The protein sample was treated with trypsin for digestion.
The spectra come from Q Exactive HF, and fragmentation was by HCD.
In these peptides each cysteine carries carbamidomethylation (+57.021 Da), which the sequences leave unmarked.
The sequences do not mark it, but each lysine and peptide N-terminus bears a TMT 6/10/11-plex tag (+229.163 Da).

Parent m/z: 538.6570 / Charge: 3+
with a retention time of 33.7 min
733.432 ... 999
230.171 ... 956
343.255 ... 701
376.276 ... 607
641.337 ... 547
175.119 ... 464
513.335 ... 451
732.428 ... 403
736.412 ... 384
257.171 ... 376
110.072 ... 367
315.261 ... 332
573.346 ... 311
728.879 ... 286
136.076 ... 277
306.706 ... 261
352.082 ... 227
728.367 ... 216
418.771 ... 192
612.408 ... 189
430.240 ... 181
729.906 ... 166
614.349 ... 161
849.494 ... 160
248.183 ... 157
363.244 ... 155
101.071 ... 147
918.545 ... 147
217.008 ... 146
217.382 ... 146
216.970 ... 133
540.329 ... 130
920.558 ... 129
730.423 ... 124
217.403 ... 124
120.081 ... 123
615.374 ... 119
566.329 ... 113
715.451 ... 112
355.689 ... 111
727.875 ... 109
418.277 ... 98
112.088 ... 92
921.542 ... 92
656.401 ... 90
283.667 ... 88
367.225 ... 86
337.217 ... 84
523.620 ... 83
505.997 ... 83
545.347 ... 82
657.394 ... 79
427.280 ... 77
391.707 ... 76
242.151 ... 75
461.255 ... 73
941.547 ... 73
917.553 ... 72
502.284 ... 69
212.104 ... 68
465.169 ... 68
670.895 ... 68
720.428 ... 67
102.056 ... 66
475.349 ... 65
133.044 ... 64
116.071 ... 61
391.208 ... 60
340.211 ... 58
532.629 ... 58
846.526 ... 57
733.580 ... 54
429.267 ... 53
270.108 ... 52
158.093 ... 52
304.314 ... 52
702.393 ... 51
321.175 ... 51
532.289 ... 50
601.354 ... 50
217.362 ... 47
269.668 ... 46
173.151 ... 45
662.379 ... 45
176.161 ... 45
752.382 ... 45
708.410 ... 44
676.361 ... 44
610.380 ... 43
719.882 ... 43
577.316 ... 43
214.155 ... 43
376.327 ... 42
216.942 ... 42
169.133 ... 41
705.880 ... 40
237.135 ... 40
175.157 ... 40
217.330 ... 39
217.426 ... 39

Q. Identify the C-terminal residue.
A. R (arginine).

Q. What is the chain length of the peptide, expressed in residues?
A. 13 residues.

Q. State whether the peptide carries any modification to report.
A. No, none.

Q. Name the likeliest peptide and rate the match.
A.
* ISSRPEGLASIVR | 95%

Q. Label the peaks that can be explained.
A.
m/z 102.056: E immonium
m/z 112.088: R-NH3 immonium
m/z 158.093: y1-NH3
m/z 175.119: y1
m/z 230.171: whole tag
m/z 315.261: a1
m/z 337.217: b4²⁺
m/z 343.255: b1
m/z 540.329: y10-H2O²⁺
m/z 545.347: y5
m/z 614.349: b10²⁺
m/z 656.401: b4-NH3
m/z 662.379: b11-NH3²⁺
m/z 670.895: b11²⁺
m/z 715.451: y7
m/z 720.428: b12²⁺
m/z 941.547: y9

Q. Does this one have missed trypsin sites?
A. None.

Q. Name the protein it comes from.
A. Tectonin beta-propeller repeat containing 2 (Tecpr2, A0ABK0LI88), residues 415 to 427.

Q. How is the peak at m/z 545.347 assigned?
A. m/z 545.347 is y5: the last 5 residues (ASIVR), charge 1+.

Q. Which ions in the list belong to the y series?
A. y1, y5, y7 and y9.